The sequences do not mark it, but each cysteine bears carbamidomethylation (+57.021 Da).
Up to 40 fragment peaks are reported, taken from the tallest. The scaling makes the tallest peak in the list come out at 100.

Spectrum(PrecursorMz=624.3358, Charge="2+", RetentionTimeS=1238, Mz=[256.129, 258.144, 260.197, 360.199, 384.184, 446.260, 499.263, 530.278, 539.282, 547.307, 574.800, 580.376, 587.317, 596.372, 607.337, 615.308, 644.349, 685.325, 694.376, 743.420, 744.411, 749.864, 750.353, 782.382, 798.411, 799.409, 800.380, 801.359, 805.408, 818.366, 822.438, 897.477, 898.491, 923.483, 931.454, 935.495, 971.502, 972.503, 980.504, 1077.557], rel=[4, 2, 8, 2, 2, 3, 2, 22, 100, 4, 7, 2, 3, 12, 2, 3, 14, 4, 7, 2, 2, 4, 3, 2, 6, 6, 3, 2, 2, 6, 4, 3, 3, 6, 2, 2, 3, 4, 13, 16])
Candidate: VAPGTQFTGELK
ID confidence: 99%
PTMs: none; Formula: C56H90N14O18; Precursor error: +1.0 ppm; Intensity explained: 67%; Backbone bonds with an ion: 9 of 11; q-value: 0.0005; From protein: Putative lipoprotein MlpA (mlpA, P38371); Neutral mass: 1246.657 Da; Specificity: one end was not made by the enzyme; Order taken from the database: G9-E10, L11-K12
Marked peaks:
256.129  internal PGT
260.197  y2
384.184  internal PGTQ
446.260  y4
530.278  y5-17
539.282  y10^2+
547.307  y5
574.800  y11^2+
694.376  y6
805.408  y7-17
822.438  y7
923.483  y8
980.504  y9
1077.557  y10

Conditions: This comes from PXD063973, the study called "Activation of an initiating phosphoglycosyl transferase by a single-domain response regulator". The sample analysed here came from Myxococcus xanthus DK 1622. Sample conditions: strain: DK1622 background; material: cells. Enzymatic digestion was performed using trypsin. Fragment spectra were generated by HCD and measured on Orbitrap Exploris 480.